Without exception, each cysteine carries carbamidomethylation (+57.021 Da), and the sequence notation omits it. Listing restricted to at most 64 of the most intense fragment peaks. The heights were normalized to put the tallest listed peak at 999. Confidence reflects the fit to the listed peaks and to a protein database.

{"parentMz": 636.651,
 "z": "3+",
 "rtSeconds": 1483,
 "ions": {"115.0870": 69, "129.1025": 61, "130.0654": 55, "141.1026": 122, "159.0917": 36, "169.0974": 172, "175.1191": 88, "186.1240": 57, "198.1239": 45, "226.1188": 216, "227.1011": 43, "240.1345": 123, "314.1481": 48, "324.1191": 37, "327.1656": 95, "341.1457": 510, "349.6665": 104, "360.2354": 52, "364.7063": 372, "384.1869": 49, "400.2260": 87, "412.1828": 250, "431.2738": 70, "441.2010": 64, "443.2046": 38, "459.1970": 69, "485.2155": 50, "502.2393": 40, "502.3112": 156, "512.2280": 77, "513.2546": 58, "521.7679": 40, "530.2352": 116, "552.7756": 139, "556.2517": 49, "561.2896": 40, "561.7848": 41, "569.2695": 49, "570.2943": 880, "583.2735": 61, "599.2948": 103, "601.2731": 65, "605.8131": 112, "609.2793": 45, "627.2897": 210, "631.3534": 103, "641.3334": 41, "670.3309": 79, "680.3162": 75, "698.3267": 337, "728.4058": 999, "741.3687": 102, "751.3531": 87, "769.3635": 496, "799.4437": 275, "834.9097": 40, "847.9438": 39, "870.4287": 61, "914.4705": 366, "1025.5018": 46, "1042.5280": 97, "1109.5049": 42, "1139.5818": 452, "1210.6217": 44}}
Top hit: PAASGGWAAPQDAPEAAGKR
Confidence: 0.99
Close rivals: n/a
Modifications: none | Elemental formula: C82H126N26O27 | Calculated mass: 1906.9286 Da | Share of listed intensity explained: 86% | Measured neutral mass: 1906.931 Da | Stretches of unproven order: P1-A2, G6-W7, G18-K19
Labelled peaks: 175.1191 (y1) | 360.2354 (y3) | 431.2738 (y4) | 502.3112 (y5) | 631.3534 (y6) | 728.4058 (y7) | 364.7063 (y7(2+)) | 799.4437 (y8) | 400.2260 (y8(2+)) | 914.4705 (y9) | 1042.5280 (y10) | 521.7679 (y10(2+)) | 1139.5818 (y11) | 570.2943 (y11(2+)) | 1210.6217 (y12) | 605.8131 (y12(2+)) | 641.3334 (y13(2+)) | 834.9097 (y17(2+)) | 870.4287 (y18(2+)) | 169.0974 (b2) | 240.1345 (b3) | 327.1656 (b4) | 384.1869 (b5) | 627.2897 (b7) | 698.3267 (b8) | 769.3635 (b9) | 1109.5049 (b12) | 1025.5018 (y10-NH3) | 513.2546 (y10-NH3(2+)) | 561.2896 (y11-H2O(2+)) | 561.7848 (y11-NH3(2+)) | 609.2793 (b7-H2O) | 680.3162 (b8-H2O) | 751.3531 (b9-H2O) | 141.1026 (a2) | 599.2948 (a7) | 670.3309 (a8) | 741.3687 (a9) | 186.1240 (GK internal) | 198.1239 (PQ-CO internal) | 226.1188 (PQ internal) | 227.1011 (PE internal) | 341.1457 (PQD internal) | 412.1828 (APQD internal) | 159.0917 (imm(W))

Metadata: Sample details: run type: standard. Spectra were acquired by HCD fragmentation. Origin: chemical peptide synthesis.